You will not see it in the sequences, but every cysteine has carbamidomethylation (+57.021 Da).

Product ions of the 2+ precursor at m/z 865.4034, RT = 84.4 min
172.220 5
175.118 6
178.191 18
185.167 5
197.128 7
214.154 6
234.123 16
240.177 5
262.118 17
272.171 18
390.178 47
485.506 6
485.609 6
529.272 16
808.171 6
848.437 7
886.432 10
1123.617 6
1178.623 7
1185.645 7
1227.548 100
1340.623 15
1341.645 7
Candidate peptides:
* NFQLPEDLEDQEPR - firm
Molecular formula: C74H112N20O28
Calculated monoisotopic mass: 1728.7955 Da
Cleavages seen: 7 of 13
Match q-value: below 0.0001
Protein: Nucleoredoxin-like protein 1 (NXNL1, Q96CM4)
Protein positions: 162-175
Organism: Homo sapiens
Order taken from the database: N1-F2, P5-D7, L8-D10, Q11-E12
Assignments: y10 1227.548 | b3 390.178 | y2 272.171 | b2 262.118 | y4 529.272 | a2 234.123 | y11 1340.623 | y7 886.432 | y1 175.118

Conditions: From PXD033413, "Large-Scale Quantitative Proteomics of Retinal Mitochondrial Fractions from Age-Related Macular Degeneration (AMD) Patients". The material is from Homo sapiens. Recorded for this sample: material: retinal pigment epithelium, organelle-enriched fraction; clinical group: early AMD (Minnesota Grading System stage 2). Cleaved with trypsin. The mass spectrometer used for acquisition was Orbitrap Fusion Lumos.